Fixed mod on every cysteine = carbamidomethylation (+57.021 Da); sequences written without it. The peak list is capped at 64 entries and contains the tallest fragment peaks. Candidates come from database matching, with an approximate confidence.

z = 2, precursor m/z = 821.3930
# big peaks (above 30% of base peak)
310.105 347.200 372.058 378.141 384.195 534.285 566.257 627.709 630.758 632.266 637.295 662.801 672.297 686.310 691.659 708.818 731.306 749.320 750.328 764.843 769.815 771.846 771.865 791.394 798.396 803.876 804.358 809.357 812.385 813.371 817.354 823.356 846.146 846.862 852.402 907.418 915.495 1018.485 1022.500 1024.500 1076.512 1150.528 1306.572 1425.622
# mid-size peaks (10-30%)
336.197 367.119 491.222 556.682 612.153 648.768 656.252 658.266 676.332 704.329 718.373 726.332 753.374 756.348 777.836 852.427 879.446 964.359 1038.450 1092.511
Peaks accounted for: none made
Sequences that fit: not identified
Neutral mass: 1640.771 Da

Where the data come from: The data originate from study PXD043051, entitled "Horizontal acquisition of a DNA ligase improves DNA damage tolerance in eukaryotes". The material is from Adineta vaga. Sample conditions: material: whole animal soluble protein extract. Proteins were digested with trypsin. Mass spectrometer: timsTOF Pro.